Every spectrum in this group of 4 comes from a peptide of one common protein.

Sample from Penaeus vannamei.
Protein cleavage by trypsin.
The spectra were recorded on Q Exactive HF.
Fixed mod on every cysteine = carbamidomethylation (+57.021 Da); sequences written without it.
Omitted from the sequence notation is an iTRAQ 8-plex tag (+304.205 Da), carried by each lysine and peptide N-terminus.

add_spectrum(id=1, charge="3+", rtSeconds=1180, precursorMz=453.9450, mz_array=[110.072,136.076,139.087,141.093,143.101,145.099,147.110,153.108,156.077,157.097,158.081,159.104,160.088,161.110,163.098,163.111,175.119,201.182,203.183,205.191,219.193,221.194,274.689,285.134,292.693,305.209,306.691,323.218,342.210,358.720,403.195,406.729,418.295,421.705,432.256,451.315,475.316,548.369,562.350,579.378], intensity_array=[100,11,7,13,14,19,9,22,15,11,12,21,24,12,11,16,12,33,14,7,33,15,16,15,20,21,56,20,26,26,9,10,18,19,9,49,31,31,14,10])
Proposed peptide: LGHAEPK
Assignment confidence: very high, 98%
Annotation: y1+ (451.315), y2+ (548.369), y2++ (274.689), b1+ (418.295), b2+ (475.316), b3++ (306.691), b4++ (342.210), b5++ (406.729), immonium H (110.072), intact tag (305.209)

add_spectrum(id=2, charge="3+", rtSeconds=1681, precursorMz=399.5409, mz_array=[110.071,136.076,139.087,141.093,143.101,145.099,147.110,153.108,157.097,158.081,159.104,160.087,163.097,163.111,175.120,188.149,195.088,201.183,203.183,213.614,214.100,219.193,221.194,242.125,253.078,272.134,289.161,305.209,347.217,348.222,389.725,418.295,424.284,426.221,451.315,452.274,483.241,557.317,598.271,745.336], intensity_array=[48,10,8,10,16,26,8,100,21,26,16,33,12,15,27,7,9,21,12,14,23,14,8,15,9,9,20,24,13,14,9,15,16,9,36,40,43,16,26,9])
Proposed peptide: FFDGHNR
Assignment confidence: very high, 99%
Annotation: y1+ (175.120), y2+ (289.161), y3+ (426.221), y3++ (213.614), y4+ (483.241), y4++ (242.125), y5+ (598.271), y6+ (745.336), b1+ (452.274), y2-NH3+ (272.134), a1+ (424.284), immonium H (110.071)

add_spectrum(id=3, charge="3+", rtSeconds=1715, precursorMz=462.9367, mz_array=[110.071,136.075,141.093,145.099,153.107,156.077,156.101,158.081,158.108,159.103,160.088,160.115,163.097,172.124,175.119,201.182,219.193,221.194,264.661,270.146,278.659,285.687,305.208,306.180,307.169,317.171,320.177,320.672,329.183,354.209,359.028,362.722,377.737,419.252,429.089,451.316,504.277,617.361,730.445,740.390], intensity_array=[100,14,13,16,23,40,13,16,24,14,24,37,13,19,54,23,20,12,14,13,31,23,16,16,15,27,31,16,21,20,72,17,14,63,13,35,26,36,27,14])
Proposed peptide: NHTLLLTDR
Assignment confidence: very high, 99%
Annotation: y1+ (175.119), y4+ (504.277), y5+ (617.361), y6+ (730.445), b1+ (419.252), b2++ (278.659), b3++ (329.183), b2-NH3++ (270.146), b3-H2O++ (320.177), b3-NH3++ (320.672), immonium H (110.071)

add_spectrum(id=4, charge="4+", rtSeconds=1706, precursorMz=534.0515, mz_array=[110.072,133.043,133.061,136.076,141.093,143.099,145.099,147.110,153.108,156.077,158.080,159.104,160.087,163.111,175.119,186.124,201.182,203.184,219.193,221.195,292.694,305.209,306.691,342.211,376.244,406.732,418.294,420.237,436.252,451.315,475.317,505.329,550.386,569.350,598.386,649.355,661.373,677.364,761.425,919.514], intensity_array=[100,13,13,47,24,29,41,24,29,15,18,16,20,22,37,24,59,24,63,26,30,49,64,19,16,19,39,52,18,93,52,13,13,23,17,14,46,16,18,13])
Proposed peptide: LGHAEPKDEYIPR
Assignment confidence: very high, 99%
Annotation: y1+ (175.119), y5+ (677.364), y8++ (661.373), y10++ (761.425), b1+ (418.294), b2+ (475.317), b3++ (306.691), b4++ (342.211), b5++ (406.732), immonium H (110.072), immonium Y (136.076)

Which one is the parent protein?
RCC1-like domain-containing protein (C7M84_020022, A0A423SDC0).

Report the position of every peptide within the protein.
NHTLLLTDR (178-186), LGHAEPK (328-334), LGHAEPKDEYIPR (328-340), FFDGHNR (344-350).

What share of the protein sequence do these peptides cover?
Of 483 residues, they cover 29 (6%).